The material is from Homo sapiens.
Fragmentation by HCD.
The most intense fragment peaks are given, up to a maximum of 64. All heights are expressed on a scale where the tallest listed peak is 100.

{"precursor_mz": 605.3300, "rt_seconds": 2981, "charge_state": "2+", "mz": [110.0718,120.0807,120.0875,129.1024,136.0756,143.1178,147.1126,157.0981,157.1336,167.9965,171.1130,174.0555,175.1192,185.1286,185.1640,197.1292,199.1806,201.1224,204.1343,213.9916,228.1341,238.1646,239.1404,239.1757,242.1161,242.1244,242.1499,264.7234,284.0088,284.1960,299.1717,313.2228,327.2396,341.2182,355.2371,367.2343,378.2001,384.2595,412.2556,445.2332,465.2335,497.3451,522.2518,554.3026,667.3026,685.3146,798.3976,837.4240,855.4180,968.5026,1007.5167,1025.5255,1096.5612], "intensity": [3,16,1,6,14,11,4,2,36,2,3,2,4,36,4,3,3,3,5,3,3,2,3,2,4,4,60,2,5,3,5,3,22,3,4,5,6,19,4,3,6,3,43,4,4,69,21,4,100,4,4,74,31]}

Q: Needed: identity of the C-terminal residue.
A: Residue: lysine (K).

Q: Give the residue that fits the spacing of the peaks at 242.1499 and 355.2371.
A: Taking the difference yields 113.0872, in agreement with leucine or isoleucine (L/I), residue mass 113.0841.

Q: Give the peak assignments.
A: 129.1024 y1-H2O | 136.0756 imm. Y | 143.1178 int. GL-CO | 147.1126 y1 | 157.1336 a2 | 171.1130 int. GL | 185.1286 b2 | 204.1343 y2 | 228.1341 int. GLG | 242.1499 b3 | 284.1960 int. LGL | 299.1717 int. AGLG | 327.2396 a4 | 341.2182 int. GLGL | 355.2371 b4 | 378.2001 y4 | 384.2595 a5 | 412.2556 b5 | 465.2335 y5 | 522.2518 y6 | 667.3026 y7-H2O | 685.3146 y7 | 798.3976 y8 | 855.4180 y9 | 968.5026 y10 | 1007.5167 y11-H2O | 1025.5255 y11 | 1096.5612 y12

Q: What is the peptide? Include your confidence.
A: IAGLGLYGSSSGK
Probability correct: 0.99